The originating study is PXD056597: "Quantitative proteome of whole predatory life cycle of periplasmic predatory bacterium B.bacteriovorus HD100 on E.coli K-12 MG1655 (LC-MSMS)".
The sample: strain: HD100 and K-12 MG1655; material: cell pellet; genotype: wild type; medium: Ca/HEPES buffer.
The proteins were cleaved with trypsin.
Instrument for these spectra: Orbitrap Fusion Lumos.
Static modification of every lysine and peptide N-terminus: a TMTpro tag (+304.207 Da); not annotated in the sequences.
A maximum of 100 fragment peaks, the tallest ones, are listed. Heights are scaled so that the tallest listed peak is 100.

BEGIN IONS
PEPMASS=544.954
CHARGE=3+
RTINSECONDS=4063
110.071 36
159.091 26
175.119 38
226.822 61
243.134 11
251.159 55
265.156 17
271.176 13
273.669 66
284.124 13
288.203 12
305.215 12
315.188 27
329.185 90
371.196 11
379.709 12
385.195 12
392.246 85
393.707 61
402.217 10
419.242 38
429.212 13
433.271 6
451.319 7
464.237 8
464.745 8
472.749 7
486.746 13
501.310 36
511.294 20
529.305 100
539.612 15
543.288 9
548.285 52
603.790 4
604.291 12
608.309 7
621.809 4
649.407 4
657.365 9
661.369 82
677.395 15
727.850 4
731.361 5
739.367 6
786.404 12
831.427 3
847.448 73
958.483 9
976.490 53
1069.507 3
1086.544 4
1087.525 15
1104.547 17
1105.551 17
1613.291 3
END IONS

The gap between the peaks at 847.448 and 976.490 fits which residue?
gap=129.042; residue=glutamate (E); residue mass=129.043

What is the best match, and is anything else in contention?
- SHQEWLEMIR (99%)

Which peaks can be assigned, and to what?
H immonium at 110.07, W immonium at 159.09, y1 at 175.12, internal LE at 243.13, b2^2+ at 265.16, y2-17 at 271.18, y2 at 288.20, whole tag at 305.22, b3^2+ at 329.19, b4-17^2+ at 385.20, b1 at 392.25, b4^2+ at 393.71, y3-17 at 402.22, y3 at 419.24, internal EWL at 429.21, b5^2+ at 486.75, a2 at 501.31, b2-18 at 511.29, b2 at 529.31, b6^2+ at 543.29, y4 at 548.29, b3 at 657.37, y5 at 661.37, b4 at 786.40, y6 at 847.45, y7-18 at 958.48, y7 at 976.49, y8-18 at 1086.54, y8-17 at 1087.53, y8 at 1104.55, y8 isotope at 1105.55